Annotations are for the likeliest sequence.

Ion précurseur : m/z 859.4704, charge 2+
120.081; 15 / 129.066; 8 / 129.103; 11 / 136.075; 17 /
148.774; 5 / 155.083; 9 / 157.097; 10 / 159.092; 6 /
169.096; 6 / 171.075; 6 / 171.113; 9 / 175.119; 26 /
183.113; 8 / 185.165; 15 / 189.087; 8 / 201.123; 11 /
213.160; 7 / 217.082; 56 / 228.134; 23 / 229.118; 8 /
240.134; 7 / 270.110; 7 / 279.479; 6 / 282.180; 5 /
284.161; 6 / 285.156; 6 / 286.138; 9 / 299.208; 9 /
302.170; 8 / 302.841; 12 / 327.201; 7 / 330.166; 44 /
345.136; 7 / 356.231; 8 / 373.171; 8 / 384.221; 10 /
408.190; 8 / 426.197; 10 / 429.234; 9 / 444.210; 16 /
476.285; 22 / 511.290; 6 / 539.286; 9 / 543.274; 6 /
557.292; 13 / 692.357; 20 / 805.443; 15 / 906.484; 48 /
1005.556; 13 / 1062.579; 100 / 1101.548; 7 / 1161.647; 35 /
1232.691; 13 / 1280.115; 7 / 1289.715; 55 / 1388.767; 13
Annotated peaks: 175.12: y1, 476.29: y4, 692.36: y6, 805.44: y7, 906.48: y8, 1005.56: y9, 1062.58: y10, 1161.65: y11, 1232.69: y12, 1289.72: y13, 1388.77: y14, 217.08: b2, 330.17: b3, 429.23: b4, 557.29: b6, 539.29: b6-18, 189.09: a2, 302.17: a3, 129.07: internal GA, 129.10: internal VG-28, 157.10: internal VG, 171.11: internal AV, 183.11: internal VT-18, 185.17: internal IV-28, 201.12: internal VT, 213.16: internal IV, 228.13: internal VGA, 229.12: internal DI, 285.16: internal GAVG, 327.20: internal VGAV
Best candidate: TDIVGAVGVTLSEVTTR - 0.99
Chemical formula: C73H128N20O27 | Calculated monoisotopic mass: 1716.9258 Da | Precursor error: +0.3 ppm | Matched intensity: 74% | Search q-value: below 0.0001

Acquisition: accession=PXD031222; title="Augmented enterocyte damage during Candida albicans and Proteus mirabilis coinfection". Organisms in this study: Candida albicans and Proteus mirabilis HI4320. Experimental condition: strain: HI4320; medium: KBM cell culture medium; treatment: none (unconditioned medium); time: 5 h. The sample was digested using trypsin. These spectra were measured on Q Exactive HF.